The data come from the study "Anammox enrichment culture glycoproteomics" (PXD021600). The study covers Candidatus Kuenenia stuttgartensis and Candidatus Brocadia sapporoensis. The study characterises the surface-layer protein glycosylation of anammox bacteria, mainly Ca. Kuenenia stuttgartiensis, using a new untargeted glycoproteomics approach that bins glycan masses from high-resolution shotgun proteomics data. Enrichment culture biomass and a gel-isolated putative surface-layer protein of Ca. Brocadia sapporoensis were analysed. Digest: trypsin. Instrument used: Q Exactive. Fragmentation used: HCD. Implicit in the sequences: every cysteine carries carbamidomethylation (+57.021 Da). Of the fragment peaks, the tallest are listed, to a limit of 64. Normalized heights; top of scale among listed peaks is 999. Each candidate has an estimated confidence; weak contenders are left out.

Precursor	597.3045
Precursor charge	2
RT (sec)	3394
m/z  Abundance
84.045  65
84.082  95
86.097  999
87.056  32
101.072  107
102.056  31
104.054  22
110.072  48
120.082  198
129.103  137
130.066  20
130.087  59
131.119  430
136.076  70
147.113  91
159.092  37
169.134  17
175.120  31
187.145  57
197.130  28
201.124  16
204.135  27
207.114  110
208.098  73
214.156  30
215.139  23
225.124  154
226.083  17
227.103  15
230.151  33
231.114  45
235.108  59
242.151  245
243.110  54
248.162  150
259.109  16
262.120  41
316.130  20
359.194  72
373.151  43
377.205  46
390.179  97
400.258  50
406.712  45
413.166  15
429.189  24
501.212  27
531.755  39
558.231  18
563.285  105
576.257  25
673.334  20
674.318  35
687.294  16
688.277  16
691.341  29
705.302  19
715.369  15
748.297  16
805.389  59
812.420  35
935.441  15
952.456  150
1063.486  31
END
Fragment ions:
84.045 immonium E-H2O
84.082 immonium K-NH3
86.097 immonium L/I
87.056 immonium N
101.072 immonium Q
102.056 immonium E
120.082 immonium F
129.103 y1-H2O
130.087 y1-NH3
147.113 y1
159.092 immonium W
214.156 a2
225.124 b2-NH3
230.151 y2-H2O
242.151 b2
243.110 int. NQ
248.162 y2
262.120 int. FN
316.130 int. WE
359.194 y3-H2O
377.205 y3
390.179 int. QFN
429.189 int. NQW
531.755 y8-H2O++
558.231 int. NQWE
563.285 y4
576.257 int. FNQW
673.334 y5-H2O
674.318 y5-NH3
691.341 y5
805.389 y6
952.456 y7
1063.486 y8-NH3
First choice: LQFNQWETK
Reliability: 0.99
Other candidates: nothing close
Modified residues: none; Calculated mass: 1192.5877 Da; Share of listed intensity explained: 70%; Bonds covered: 7 of 8; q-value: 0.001; Protein's organism: Kuenenia stuttgartiensis; Observed mass: 1192.594 Da